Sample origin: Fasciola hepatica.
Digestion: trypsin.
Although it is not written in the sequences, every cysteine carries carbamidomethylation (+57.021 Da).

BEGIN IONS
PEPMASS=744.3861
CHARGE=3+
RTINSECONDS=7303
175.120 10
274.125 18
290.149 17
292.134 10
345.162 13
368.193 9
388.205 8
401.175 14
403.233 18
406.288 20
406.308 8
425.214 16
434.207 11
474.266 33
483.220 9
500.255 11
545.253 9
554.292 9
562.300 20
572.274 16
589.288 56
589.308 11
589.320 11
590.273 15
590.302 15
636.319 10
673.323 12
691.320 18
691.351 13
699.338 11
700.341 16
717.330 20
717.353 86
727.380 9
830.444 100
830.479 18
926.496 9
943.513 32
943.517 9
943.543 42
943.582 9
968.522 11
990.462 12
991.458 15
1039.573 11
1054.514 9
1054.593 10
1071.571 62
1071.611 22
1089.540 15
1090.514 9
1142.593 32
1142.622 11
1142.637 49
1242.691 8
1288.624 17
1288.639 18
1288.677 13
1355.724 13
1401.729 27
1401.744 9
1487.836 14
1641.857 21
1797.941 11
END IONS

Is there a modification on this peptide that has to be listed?
The answer is no.

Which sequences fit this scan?
* GFSAAGVTGQNVAQLLQDAIDR | firm, 99%

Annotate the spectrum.
y1 = 175.120, b3-H2O = 274.125, y2 = 290.149, b3 = 292.134, b4-H2O = 345.162, y3 = 403.233, b5 = 434.207, y4 = 474.266, a7 = 562.300, b7-H2O = 572.274, y5 = 589.288, b7 = 590.302, b8-H2O = 673.323, b8 = 691.351, y6-H2O = 699.338, y6-NH3 = 700.341, y6 = 717.353, y7 = 830.444, y8-NH3 = 926.496, y8 = 943.517, b11 = 990.462, b11 13C = 991.458, y9 = 1071.571, b12 = 1089.540, y10 = 1142.622, b14 = 1288.624, y12 = 1355.724, b15 = 1401.729, y15 = 1641.857, y17 = 1797.941